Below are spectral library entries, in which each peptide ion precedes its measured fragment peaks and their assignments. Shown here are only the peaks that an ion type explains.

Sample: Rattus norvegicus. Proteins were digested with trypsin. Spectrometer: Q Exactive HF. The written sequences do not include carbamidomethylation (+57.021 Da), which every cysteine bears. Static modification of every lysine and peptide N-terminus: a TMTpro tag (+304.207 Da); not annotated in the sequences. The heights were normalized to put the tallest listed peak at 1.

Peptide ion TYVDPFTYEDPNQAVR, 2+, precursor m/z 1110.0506
684.378 = 1.000 y6
1436.679 = 0.702 y12
783.420 = 0.454 b4
1535.721 = 0.109 b10
668.393 = 0.103 b3
406.262 = 0.094 b1
569.325 = 0.092 b2
1551.706 = 0.071 y13
175.119 = 0.055 y1
799.405 = 0.045 y7
640.398 = 0.036 a3
667.351 = 0.035 y6-NH3
1192.558 = 0.032 y10
1813.836 = 0.031 y15
1650.774 = 0.031 y14
1027.541 = 0.031 b6
305.214 = 0.027 whole tag
1091.510 = 0.026 y9
1419.654 = 0.024 y12-NH3
541.330 = 0.023 a2
1420.693 = 0.020 b9
1128.589 = 0.018 b7
1418.669 = 0.017 y12-H2O
753.308 = 0.017 internal-PFTYED
928.447 = 0.016 y8
411.198 = 0.016 internal-PNQA
Probability correct: 99%